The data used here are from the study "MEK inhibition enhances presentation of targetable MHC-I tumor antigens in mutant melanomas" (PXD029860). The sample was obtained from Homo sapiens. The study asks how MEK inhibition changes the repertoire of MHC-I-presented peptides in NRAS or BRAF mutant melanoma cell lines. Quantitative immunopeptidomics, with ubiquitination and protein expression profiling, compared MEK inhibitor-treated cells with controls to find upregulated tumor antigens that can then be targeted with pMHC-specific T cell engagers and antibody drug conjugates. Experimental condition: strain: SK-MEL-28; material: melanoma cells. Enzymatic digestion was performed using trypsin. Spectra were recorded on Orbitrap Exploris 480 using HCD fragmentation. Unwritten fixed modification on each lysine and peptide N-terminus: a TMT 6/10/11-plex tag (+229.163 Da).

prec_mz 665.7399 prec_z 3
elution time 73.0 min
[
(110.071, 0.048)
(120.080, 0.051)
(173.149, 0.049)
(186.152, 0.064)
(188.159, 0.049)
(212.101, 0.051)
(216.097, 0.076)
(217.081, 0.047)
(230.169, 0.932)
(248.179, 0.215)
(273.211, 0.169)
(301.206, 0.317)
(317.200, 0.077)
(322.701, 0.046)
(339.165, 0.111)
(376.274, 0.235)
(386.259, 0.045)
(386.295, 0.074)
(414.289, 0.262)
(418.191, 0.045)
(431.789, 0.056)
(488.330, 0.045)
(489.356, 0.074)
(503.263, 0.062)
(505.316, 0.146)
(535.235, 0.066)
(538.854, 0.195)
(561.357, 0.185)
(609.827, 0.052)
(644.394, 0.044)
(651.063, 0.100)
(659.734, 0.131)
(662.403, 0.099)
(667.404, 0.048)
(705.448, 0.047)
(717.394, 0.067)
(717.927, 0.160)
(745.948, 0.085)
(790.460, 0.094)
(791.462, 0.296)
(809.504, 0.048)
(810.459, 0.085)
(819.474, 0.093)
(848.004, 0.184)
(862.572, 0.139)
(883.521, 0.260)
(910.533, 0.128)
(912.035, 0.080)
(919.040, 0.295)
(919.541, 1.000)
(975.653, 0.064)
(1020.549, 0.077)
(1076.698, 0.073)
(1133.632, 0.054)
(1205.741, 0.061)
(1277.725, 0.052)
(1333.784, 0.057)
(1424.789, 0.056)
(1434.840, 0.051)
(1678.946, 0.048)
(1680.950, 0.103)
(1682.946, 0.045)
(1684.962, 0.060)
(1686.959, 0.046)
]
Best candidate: AIFTQETIKEK
Posterior probability: 99%
Mods: only the fixed ones
Calculated monoisotopic mass: 1994.2021 Da
Share of listed intensity explained: 53%
Backbone bonds with an ion: 10 of 10
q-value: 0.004
Protein's organism: Homo sapiens
Fragment matches: cleaved tag 230.169; b1 301.206; y9++ 791.462; b2 414.289; y1 376.274; y5++ 538.854; b3 561.357; y10++ 848.004; a1 273.211; y8++ 717.927; y2 505.316; y3 862.572; p-H2O+++ 659.734; b4 662.403; b5 790.460; b9++ 745.948; b7 1020.549; a2 386.295; y5 1076.698; y4 975.653; y6 1205.741; y3++ 431.789; b8 1133.632; y8 1434.840; imm. F 120.080; y7++ 667.404; y4++ 488.330; b4-H2O 644.394